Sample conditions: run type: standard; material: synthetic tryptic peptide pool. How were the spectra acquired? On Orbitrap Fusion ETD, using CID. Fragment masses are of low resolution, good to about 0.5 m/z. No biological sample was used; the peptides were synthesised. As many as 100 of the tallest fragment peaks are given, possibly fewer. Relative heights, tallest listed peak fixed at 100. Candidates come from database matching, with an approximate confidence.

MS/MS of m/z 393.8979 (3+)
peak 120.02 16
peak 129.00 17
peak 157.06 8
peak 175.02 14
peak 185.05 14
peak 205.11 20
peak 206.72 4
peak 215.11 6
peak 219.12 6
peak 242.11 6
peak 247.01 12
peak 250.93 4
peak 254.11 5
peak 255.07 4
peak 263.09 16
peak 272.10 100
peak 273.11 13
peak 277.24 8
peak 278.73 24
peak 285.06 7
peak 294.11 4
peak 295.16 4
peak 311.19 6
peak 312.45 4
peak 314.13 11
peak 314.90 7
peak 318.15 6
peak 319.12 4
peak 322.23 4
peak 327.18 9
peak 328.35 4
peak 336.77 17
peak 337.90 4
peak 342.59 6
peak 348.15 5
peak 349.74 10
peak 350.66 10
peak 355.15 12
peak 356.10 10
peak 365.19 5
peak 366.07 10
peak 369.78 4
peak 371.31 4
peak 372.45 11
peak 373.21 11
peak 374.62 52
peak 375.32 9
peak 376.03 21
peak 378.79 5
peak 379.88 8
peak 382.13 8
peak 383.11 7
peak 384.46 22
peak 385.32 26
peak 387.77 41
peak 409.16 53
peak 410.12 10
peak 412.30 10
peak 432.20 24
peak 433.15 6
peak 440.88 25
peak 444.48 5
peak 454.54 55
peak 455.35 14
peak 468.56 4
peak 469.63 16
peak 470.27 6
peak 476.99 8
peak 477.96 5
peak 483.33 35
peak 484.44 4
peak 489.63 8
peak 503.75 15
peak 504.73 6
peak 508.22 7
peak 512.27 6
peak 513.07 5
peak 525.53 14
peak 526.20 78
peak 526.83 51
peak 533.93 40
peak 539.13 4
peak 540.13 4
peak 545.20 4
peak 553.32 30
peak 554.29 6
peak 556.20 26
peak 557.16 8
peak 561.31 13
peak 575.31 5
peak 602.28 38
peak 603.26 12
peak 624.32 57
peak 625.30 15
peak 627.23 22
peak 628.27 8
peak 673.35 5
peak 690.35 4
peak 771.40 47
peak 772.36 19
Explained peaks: {"175.02": "y(1) +R", "272.10": "y(2) +P", "409.16": "y(3) +H", "205.11": "y(3)++", "556.20": "y(4) +F", "278.73": "y(4)++", "627.23": "y(5) +A", "314.13": "y(5)++", "533.93": "y(9)++", "553.32": "b(5)", "277.24": "b(5)++", "624.32": "b(6) +A", "771.40": "b(7) +F", "454.54": "b(8)++ +H", "503.75": "b(9)++ +P", "157.06": "y(1)-H2O", "254.11": "y(2)-H2O", "365.19": "b(3)-H2O", "355.15": "a(3)", "387.77": "precursor-H2O+++", "120.02": "F immonium", "410.12": "y(3) 13C", "554.29": "b(5) 13C", "557.16": "y(4) 13C", "625.30": "b(6) 13C", "628.27": "y(5) 13C", "772.36": "b(7) 13C"}
Top hit: (ac)-ALRAVAFHPR (good)
Modifications: acetylation on the N-terminus
Precursor mass error: +3.9 ppm
Bonds covered: 6 of 9
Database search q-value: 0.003